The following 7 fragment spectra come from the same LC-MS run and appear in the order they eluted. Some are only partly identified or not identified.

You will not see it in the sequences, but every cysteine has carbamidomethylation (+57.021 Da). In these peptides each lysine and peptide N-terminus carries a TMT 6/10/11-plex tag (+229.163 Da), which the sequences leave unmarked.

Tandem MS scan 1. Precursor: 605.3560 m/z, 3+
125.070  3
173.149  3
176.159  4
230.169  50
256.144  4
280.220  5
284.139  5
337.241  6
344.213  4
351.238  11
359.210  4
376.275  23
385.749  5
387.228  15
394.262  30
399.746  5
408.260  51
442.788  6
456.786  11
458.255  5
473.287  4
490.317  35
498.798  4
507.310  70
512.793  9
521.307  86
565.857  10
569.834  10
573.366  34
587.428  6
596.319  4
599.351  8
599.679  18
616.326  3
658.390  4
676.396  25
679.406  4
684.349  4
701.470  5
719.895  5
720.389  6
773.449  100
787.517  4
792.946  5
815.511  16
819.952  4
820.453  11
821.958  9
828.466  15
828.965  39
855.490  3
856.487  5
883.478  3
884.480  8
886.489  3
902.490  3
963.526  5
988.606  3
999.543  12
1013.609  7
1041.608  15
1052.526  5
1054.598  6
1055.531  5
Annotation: -
Peptide candidates: no confident match
Precursor neutral mass: 1813.046 Da

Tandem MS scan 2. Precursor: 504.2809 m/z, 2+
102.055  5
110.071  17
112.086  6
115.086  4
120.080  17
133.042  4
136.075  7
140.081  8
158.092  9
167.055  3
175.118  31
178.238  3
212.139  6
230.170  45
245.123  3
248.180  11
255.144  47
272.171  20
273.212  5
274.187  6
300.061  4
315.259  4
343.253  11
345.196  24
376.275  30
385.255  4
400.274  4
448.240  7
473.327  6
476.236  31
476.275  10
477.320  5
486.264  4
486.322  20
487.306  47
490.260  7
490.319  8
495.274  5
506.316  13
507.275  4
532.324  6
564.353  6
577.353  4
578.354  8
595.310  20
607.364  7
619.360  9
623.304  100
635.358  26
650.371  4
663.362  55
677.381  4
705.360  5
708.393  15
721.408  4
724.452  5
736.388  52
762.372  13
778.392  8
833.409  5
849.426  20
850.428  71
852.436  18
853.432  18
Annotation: -
Peptide candidates: unassigned
Precursor neutral mass: 1006.547 Da

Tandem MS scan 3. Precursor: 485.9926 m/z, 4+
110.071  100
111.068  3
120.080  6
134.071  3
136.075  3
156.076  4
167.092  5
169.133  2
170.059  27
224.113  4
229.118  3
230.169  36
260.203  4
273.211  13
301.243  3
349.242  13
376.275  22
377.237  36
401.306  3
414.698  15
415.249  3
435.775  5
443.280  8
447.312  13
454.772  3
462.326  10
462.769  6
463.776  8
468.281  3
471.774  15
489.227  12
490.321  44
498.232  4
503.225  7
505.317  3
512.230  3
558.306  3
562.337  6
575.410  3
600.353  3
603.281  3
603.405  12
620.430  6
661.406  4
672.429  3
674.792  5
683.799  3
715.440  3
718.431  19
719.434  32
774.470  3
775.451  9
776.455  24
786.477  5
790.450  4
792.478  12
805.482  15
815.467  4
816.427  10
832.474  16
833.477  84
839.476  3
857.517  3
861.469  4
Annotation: -
Peptide candidates: unidentified
Precursor neutral mass: 1939.941 Da

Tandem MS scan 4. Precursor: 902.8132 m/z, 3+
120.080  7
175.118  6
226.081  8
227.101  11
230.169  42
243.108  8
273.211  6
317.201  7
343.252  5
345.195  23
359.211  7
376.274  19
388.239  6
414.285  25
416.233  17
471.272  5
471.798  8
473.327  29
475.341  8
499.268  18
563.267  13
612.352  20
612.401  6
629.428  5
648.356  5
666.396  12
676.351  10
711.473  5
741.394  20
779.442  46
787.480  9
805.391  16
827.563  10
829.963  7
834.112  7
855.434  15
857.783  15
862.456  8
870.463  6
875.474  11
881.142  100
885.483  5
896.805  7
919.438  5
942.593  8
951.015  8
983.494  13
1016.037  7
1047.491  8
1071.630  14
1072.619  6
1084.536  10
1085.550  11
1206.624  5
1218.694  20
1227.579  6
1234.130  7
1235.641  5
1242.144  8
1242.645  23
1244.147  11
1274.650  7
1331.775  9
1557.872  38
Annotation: -
Peptide candidates: no confident match
Precursor neutral mass: 2705.418 Da
A peptide near this m/z would explain some peaks: DAM(ox)LENQTPELFEDVVRPK (3+, m/z 902.48): y1+ at 376.274; b2+ at 416.233; y2+ at 473.327; b3+ at 563.267; y3+ at 629.428; b4+ at 676.351; b5+ at 805.391; y5+ at 827.563; b6+ at 919.438; y6+ at 942.593; b7+ at 1047.491; y7+ at 1071.630

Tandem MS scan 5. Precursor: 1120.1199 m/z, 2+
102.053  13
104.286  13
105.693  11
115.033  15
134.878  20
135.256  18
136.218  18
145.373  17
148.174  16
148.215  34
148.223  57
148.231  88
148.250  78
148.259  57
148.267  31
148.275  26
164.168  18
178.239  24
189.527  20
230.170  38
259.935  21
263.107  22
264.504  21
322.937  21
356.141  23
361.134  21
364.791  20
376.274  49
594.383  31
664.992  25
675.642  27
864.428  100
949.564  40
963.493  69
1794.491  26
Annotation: -
Peptide candidates: unknown
Precursor neutral mass: 2238.225 Da

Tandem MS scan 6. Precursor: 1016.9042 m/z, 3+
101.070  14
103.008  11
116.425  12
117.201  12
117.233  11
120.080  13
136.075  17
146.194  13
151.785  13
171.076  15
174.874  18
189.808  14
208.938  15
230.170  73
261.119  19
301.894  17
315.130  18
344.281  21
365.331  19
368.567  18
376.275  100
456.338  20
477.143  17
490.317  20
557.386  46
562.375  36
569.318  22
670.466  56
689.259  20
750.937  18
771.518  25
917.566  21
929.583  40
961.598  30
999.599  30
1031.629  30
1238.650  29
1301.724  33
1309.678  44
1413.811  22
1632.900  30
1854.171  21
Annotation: -
Peptide candidates: not identified
Precursor neutral mass: 3047.691 Da

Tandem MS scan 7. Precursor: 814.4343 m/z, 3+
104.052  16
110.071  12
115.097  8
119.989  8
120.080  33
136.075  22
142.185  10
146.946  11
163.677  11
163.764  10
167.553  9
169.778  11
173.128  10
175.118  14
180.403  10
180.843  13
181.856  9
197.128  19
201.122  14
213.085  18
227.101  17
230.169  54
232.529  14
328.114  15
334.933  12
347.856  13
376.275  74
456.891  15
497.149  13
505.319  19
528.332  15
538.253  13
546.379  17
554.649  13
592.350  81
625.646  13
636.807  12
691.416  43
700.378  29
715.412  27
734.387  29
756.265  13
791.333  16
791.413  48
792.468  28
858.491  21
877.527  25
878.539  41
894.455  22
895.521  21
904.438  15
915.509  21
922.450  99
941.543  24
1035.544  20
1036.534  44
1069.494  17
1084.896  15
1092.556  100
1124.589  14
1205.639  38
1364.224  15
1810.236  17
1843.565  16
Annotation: y1+ at 376.275; y2+ at 505.319; y3+ at 592.350; y4+ at 691.416; y5+ at 792.468; y7+ at 1036.534; b4+ at 734.387; b5+ at 791.413; b6+ at 922.450; b7+ at 1035.544; b8+ at 1092.556; b9+ at 1205.639; b6-H2O+ at 904.438; a6+ at 894.455; internal IS-CO at 173.128; internal IS at 201.122; immonium M at 104.052; immonium F at 120.080; intact tag at 230.169
Peptide candidates:
1) LFEDGMLGISLDETVSEK - 99%
Calculated monoisotopic mass: 2440.2813 Da
Matched intensity: 53%
Backbone bonds with an ion: 12 of 17
Precursor neutral mass: 2440.281 Da
Order taken from the database: L1-D4, S10-L11, D12-E13

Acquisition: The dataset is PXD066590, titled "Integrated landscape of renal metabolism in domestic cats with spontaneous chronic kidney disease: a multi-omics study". Biological source: Felis catus. Experimental condition: material: kidney cortex. Cleaved with trypsin. Source instrument: Orbitrap Fusion Lumos.